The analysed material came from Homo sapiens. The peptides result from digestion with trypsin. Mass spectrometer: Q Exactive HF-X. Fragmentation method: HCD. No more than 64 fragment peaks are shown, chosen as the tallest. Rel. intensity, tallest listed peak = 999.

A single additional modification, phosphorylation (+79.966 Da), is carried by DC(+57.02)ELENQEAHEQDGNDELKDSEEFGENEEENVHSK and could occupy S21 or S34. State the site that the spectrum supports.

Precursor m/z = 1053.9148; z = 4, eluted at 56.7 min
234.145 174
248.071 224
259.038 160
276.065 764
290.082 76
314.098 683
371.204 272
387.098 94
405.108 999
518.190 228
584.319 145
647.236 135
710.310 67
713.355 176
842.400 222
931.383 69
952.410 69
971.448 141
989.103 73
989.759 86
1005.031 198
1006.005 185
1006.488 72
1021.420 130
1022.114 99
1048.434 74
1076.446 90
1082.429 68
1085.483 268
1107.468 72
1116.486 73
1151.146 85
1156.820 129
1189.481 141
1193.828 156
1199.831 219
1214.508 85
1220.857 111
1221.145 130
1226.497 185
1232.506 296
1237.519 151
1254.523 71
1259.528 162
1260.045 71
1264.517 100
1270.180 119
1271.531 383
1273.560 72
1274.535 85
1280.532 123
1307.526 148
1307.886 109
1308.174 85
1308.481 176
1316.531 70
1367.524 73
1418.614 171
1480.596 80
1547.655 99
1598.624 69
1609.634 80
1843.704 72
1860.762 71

With the modification at S21, the peptide reads DC(+57.02)ELENQEAHEQDGNDELKDS(+79.97)EEFGENEEENVHSK. Ion evidence (y3+ at 371.204, y9+ at 1085.483 and y11+ at 1271.531) fits S21, not S34.

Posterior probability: 99%
Annotated peaks: 234.145 -> y2+, 248.071 -> a2+, 276.065 -> b2+, 290.082 -> internal C(+57.02)E, 371.204 -> y3+, 387.098 -> b3-H2O+, 405.108 -> b3+, 518.190 -> b4+, 584.319 -> y5+, 647.236 -> b5+, 713.355 -> y6+, 842.400 -> y7+, 971.448 -> y8+, 1085.483 -> y9+, 1189.481 -> y30+++, 1214.508 -> y10+, 1226.497 -> b10+, 1232.506 -> y31+++, 1254.523 -> y11-NH3+, 1270.180 -> y32+++, 1271.531 -> y11+, 1316.531 -> y23-H3PO4++, 1418.614 -> y12+, 1547.655 -> y13+, 1598.624 -> b13+, 1843.704 -> y15+, 1860.762 -> y16-H3PO4+